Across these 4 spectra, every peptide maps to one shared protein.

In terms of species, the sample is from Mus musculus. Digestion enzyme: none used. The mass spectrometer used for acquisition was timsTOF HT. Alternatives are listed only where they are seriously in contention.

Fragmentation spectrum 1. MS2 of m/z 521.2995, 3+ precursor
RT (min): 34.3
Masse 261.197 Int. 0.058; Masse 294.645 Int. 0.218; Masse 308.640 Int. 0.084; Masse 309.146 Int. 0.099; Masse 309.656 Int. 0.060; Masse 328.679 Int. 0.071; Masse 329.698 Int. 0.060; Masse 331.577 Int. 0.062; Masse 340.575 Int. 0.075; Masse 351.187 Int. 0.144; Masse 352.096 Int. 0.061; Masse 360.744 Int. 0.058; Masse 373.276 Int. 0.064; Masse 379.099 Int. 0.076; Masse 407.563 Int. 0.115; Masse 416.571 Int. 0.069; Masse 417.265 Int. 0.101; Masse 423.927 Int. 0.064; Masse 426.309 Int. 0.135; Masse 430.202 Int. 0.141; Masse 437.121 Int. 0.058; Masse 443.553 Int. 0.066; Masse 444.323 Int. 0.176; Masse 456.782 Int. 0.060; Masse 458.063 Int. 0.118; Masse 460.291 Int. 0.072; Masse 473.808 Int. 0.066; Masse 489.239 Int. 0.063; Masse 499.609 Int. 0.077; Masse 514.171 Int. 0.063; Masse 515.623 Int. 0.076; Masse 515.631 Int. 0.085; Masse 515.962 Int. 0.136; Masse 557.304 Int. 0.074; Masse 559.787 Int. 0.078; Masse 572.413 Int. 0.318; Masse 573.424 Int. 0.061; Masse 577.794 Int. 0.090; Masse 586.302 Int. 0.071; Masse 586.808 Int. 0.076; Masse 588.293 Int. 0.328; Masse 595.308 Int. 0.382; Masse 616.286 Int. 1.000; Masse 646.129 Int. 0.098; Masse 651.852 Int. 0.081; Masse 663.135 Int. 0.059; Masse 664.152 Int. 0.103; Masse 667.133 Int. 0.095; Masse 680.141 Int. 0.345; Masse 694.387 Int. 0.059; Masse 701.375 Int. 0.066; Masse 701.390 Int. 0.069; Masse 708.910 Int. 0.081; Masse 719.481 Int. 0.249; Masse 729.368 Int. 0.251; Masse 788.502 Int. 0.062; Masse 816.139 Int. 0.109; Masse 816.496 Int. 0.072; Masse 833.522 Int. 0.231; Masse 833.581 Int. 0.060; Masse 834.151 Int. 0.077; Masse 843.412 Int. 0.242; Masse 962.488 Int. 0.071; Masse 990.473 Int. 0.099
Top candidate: SREGWLNFKALLK
ID confidence: 99%
Also possible: none found
Interpreted peaks:
| m/z | ion |
|---|---|
| 373.276 | y3 |
| 444.323 | y4 |
| 572.413 | y5 |
| 719.481 | y6 |
| 833.522 | y7 |
| 417.265 | y7++ |
| 473.808 | y8++ |
| 430.202 | b4 |
| 616.286 | b5 |
| 308.640 | b5++ |
| 729.368 | b6 |
| 843.412 | b7 |
| 990.473 | b8 |
| 559.787 | b9++ |
| 595.308 | b10++ |
| 651.852 | b11++ |
| 426.309 | y4-H2O |
| 816.496 | y7-NH3 |
| 586.302 | b10-H2O++ |
| 588.293 | a5 |
| 701.375 | a6 |
| 962.488 | a8 |
| 515.623 | p-NH3+++ |
| 460.291 | int(FKAL) |
| 515.962 | p-NH3+++ 13C |
| 586.808 | b10-H2O++ 13C |

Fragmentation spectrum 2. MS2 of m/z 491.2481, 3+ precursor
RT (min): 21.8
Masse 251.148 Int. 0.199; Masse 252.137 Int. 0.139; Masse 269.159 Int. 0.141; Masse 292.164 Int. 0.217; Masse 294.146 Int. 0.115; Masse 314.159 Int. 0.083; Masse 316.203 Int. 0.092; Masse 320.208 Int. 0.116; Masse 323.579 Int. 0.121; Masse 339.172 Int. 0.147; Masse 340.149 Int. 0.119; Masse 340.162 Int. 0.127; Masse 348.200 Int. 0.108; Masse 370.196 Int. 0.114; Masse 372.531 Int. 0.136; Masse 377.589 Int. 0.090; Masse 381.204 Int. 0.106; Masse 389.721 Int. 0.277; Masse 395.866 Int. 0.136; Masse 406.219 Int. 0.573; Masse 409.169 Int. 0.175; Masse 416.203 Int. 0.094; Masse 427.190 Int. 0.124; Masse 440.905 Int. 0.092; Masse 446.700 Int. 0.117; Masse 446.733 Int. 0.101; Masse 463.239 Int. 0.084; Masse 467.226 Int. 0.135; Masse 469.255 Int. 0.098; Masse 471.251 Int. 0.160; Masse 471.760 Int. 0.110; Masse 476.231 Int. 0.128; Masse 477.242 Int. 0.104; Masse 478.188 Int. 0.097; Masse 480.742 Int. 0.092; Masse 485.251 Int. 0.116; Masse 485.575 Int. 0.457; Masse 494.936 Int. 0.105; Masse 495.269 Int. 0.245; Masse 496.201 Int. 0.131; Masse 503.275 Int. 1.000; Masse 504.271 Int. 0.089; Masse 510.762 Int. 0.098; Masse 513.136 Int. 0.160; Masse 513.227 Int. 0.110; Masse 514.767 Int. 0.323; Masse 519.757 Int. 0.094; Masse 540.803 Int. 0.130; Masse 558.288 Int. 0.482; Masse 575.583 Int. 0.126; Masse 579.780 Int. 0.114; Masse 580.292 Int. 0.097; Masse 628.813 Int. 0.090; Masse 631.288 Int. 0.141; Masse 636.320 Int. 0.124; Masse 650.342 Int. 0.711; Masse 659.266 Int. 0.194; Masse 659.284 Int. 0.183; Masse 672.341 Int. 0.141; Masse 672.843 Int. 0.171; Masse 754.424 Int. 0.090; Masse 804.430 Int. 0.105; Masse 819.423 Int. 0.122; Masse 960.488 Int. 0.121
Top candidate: QDLSSYKFPHLH
ID confidence: 99%
Also possible: none found
Interpreted peaks:
| m/z | ion |
|---|---|
| 269.159 | y2 |
| 406.219 | y3 |
| 503.275 | y4 |
| 252.137 | y4++ |
| 650.342 | y5 |
| 389.721 | y6++ |
| 471.251 | y7++ |
| 514.767 | y8++ |
| 558.288 | y9++ |
| 672.341 | y11++ |
| 251.148 | y2-H2O |
| 381.204 | y6-NH3++ |
| 339.172 | b3-H2O |
| 340.149 | b3-NH3 |
| 427.190 | b4-NH3 |
| 513.227 | b5-H2O |
| 476.231 | b8-H2O++ |
| 485.251 | p-H2O+++ |
| 485.575 | p-NH3+++ |
| 292.164 | int(YK) |
| 348.200 | int(PHL) |
| 495.269 | int(FPHL) |
| 672.843 | y11++ 13C |

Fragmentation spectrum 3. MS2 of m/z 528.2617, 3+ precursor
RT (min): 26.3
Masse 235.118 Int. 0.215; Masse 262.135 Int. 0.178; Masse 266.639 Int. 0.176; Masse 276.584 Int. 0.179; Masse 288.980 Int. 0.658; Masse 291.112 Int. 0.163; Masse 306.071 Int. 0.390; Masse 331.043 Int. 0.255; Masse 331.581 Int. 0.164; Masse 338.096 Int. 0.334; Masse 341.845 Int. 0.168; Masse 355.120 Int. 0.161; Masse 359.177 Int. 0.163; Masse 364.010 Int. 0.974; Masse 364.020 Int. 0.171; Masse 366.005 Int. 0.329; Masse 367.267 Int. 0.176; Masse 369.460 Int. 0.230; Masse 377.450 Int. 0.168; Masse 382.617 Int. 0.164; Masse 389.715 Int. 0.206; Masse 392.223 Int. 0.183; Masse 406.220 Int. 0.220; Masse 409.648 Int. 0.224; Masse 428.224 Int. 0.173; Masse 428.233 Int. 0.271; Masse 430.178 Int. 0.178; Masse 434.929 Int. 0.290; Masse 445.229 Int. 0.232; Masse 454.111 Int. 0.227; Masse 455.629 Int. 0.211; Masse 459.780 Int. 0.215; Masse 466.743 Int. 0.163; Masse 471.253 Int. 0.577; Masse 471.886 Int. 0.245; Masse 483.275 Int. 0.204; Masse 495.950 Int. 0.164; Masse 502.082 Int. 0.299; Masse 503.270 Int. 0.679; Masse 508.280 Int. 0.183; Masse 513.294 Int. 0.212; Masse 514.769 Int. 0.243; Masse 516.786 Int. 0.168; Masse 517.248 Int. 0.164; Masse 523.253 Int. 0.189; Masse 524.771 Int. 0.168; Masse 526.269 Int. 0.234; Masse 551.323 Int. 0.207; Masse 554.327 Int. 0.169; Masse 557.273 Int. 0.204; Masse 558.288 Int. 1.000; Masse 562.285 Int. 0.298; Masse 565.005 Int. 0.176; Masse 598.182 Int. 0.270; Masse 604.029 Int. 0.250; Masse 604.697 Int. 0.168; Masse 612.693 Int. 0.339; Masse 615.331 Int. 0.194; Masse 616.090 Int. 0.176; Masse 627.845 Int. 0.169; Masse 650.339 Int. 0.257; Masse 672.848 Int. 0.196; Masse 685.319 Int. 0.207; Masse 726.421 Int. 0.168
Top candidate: (pyro)-QQDLSSYKFPHLH
ID confidence: 99%
Also possible: none found
Interpreted peaks:
| m/z | ion |
|---|---|
| 406.220 | y3 |
| 503.270 | y4 |
| 650.339 | y5 |
| 389.715 | y6++ |
| 471.253 | y7++ |
| 514.769 | y8++ |
| 558.288 | y9++ |
| 355.120 | b3 |
| 338.096 | b3-NH3 |
| 526.269 | int(SYKF) |

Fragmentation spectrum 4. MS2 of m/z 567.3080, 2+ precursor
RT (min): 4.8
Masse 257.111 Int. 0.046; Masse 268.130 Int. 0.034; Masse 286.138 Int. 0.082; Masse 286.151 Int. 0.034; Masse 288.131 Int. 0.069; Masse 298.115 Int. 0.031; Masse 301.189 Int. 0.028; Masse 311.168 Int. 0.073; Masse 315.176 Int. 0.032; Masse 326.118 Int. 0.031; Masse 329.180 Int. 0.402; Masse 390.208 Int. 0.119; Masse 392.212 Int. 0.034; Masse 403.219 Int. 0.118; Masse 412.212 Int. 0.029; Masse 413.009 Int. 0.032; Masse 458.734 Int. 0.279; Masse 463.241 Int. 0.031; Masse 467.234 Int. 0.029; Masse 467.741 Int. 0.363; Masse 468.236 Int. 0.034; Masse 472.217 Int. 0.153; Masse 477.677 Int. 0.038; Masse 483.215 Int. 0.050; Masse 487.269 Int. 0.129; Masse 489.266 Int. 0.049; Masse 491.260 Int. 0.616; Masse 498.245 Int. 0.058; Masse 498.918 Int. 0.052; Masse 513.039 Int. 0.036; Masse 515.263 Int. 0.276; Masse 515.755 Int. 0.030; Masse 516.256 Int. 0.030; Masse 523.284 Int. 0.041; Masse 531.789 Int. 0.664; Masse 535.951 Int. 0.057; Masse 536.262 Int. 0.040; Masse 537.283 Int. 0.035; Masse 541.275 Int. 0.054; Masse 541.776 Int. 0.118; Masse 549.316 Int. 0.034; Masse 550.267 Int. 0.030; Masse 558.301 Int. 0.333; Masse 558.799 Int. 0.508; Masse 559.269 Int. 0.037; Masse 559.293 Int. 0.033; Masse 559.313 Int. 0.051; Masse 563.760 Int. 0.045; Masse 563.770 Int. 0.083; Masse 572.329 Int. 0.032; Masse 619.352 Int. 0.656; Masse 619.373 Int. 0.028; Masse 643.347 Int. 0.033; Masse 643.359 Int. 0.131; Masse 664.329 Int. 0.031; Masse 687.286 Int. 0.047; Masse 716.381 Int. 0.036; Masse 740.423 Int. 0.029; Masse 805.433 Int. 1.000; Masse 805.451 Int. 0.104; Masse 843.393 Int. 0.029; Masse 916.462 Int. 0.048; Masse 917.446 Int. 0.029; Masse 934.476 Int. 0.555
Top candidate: AKEWKTSGRA
ID confidence: 99%
Also possible: none found
Interpreted peaks:
| m/z | ion |
|---|---|
| 390.208 | y4 |
| 491.260 | y5 |
| 619.352 | y6 |
| 805.433 | y7 |
| 403.219 | y7++ |
| 934.476 | y8 |
| 467.741 | y8++ |
| 531.789 | y9++ |
| 329.180 | b3 |
| 515.263 | b4 |
| 643.359 | b5 |
| 286.151 | y3-NH3 |
| 916.462 | y8-H2O |
| 917.446 | y8-NH3 |
| 458.734 | y8-H2O++ |
| 523.284 | y9-NH3++ |
| 311.168 | b3-H2O |
| 301.189 | a3 |
| 487.269 | a4 |
| 558.301 | p-H2O++ |
| 558.799 | p-NH3++ |

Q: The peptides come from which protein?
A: Acyl-coenzyme A synthetase ACSM2, mitochondrial (Acsm2, Q8K0L3).

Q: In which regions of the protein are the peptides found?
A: SREGWLNFKALLK (187-199), QQDLSSYKFPHLH (321-333), QDLSSYKFPHLH (322-333), AKEWKTSGRA (566-575).

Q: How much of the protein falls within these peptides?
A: They cover 6% of the protein, 36 of its 575 residues.